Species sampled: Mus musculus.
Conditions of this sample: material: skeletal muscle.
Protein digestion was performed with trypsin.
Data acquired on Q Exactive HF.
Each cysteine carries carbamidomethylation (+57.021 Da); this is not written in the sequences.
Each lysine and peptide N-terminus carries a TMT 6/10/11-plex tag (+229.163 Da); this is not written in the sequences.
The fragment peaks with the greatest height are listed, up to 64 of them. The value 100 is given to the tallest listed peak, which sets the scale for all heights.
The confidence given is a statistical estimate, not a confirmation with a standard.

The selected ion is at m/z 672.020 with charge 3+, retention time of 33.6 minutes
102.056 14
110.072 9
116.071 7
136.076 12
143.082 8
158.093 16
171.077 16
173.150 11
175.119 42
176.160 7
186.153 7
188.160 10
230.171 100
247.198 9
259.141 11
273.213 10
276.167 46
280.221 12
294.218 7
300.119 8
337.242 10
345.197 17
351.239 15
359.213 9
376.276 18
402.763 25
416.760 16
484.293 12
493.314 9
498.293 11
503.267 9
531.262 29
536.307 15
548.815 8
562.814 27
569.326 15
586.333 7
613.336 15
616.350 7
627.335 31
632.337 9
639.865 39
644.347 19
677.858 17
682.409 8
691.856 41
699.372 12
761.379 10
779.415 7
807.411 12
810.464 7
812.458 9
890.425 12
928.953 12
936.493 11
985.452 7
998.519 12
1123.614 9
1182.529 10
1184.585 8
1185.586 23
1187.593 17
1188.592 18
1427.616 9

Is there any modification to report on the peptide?
None to report.

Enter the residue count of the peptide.
It has 12 residues.

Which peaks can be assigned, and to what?
175.119 = y1 +R, 276.167 = y2 +T, 632.337 = y5 +INE, 761.379 = y6 +E, 890.425 = y7 +E, 1182.529 = y9 +YE, 1427.616 = y11 +NM, 294.218 = b1^2 +K, 351.239 = b2^2 +N, 416.760 = b3^2 +M, 498.293 = b4^2 +Y, 562.814 = b5^2 +E, 627.335 = b6^2 +E, 691.856 = b7^2 +E, 158.093 = y1-NH3, 259.141 = y2-NH3, 102.056 = E immonium, 136.076 = Y immonium, 230.171 = intact tag

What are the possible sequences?
KNMYEEEINETR (confidence 99%)
Probable second peptide in the scan: DGEIYCK [z=2] - 376.276 = y1, 531.262 = b3, 536.307 = y2, 644.347 = b4, 699.372 = y3, 807.411 = b5, 812.458 = y4, 998.519 = y6